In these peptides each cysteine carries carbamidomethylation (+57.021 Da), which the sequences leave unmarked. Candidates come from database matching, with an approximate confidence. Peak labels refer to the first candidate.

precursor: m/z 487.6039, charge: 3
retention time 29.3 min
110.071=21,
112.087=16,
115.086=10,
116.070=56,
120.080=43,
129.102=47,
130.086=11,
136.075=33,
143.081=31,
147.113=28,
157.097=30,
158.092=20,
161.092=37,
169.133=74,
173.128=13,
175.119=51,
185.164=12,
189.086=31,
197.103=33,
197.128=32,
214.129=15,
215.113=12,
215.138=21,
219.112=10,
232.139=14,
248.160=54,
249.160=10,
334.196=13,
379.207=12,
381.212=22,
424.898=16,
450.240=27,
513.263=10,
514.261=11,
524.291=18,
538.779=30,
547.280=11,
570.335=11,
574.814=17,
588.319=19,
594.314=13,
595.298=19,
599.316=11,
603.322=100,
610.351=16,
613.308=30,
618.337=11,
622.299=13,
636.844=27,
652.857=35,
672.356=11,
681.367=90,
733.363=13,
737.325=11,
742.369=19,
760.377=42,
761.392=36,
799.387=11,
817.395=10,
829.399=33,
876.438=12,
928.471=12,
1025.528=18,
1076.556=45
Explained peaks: y(1) at 175.119; y(9)(2+) at 524.291; y(10)(2+) at 574.814; y(11)(2+) at 603.322; y(12)(2+) at 652.857; y(13)(2+) at 681.367; b(2) at 157.097; y(1)-NH3 at 158.092; y(11)-H2O(2+) at 594.314; y(13)-H2O(2+) at 672.356; a(2) at 129.102; imm(R-NH3) at 112.087; imm(Y) at 136.075
Leading candidate: VGVGTSYGLPQARR [0.90]
Molecular formula: C63H105N21O19; Precursor mass error: +0.2 ppm; Bonds covered: 6 of 13; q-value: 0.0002
Probable second peptide in the scan: GRFYAFGR, 2+, precursor 487.25. Ions: b(2) at 214.129; y(2) at 232.139; y(3) at 379.207; b(5) at 595.298; y(5) at 613.308; b(6) at 742.369; y(6) at 760.377; b(7) at 799.387

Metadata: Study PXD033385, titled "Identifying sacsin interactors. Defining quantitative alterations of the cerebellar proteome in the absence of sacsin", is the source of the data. Organisms in this study: Homo sapiens and Mus musculus. Sample conditions: strain: C57BL/6; material: cerebellum; genotype: wild type; extract: whole tissue lysate (8 M urea); method: Orbitrap Exploris 480. The digest was prepared with trypsin. Dissociation method: HCD.